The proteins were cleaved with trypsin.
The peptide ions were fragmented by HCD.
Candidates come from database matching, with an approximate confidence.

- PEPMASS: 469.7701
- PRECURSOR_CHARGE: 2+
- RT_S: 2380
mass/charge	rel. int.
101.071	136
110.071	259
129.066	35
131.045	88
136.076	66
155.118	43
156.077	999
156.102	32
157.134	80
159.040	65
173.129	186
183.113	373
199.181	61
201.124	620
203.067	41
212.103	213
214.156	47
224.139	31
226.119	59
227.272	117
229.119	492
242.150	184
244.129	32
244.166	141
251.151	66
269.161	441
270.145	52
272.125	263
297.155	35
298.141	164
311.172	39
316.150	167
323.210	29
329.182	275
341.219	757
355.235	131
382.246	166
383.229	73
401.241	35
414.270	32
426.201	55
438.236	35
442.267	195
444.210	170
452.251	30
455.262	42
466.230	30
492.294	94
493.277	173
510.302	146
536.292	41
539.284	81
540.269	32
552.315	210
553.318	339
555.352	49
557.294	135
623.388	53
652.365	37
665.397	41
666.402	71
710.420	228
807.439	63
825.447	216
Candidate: LDSLQLLH (toss-up, 50%); LDSIQLLH (toss-up, 50%)
The sequence fits with Ile and with Leu.
Identified fragments for the first candidate:
y1+: 156.077
a2+: 201.124
b2+: 229.119
y2+: 269.161
int. SLQ: 329.182
Imm-H: 110.071
y6+: 710.420
y7+: 825.447
int. SLQL: 442.267
int. LQ: 242.150
y4-NH3+: 493.277
int. DSLQ: 444.210
b3+: 316.150
y3+: 382.246
b3-H2O+: 298.141
y4+: 510.302
Imm-Q: 101.071
b5+: 557.294
int. LQL: 355.235
y4-H2O+: 492.294
b5-H2O+: 539.284
y2-H2O+: 251.151
y7-H2O+: 807.439
y5+: 623.388
int. LQ-CO: 214.156
int. DS: 203.067
int. SLQ-H2O: 311.172
b6-H2O+: 652.365
b5-NH3+: 540.269